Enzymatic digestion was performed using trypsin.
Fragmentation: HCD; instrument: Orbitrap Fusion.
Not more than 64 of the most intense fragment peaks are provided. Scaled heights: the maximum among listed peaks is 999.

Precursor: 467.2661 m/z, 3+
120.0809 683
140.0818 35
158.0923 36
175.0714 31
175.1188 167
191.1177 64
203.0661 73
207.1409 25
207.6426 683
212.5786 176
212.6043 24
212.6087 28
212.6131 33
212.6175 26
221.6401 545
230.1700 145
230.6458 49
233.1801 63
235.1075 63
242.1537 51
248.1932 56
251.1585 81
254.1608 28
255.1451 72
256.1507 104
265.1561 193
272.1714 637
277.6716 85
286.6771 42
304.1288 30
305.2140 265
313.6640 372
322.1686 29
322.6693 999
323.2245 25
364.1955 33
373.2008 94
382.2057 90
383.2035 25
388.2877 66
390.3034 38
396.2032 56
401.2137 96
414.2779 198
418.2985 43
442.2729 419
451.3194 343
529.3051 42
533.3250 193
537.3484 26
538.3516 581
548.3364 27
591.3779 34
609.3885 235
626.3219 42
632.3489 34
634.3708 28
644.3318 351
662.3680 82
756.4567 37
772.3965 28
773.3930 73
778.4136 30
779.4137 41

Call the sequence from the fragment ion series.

The 3+ precursor ion, m/z 467.2661, has neutral mass 1398.776 Da.

From a start of water plus a proton (19.018), the y ions read from the C-terminal end:
y1 451.3194: +432.3016 = K(+304.21)
y2 538.3516: +87.0322 = S
y3 609.3885: +71.0369 = A
y4 756.4567: +147.0682 = F
MH+ minus the last y ion: 643.33 = a gap that this step does not resolve

b series from the N-terminal end, starting value H+ (1.007):
b1 442.2729: +441.2656 = H with the terminal +304.21
b2 529.3051: +87.0322 = S
b3 644.3318: +115.0267 = D

The sequence assigned to this spectrum is [TMTpro]-HSDFASK[TMTpro], and its computed mass is 1398.775 Da.

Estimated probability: 0.99
Peak identities:
y1: 451.3194
y2: 538.3516
y3: 609.3885
y4: 756.4567
b1: 442.2729
b1++: 221.6401
b2: 529.3051
b2++: 265.1561
b3: 644.3318
b3++: 322.6693
b4++: 396.2032
y3-H2O: 591.3779
b2-H2O++: 256.1507
b3-H2O: 626.3219
b3-H2O++: 313.6640
b4-H2O: 773.3930
a1: 414.2779
int(SD-CO): 175.0714
int(SD): 203.0661
imm. F: 120.0809
tag ion: 305.2140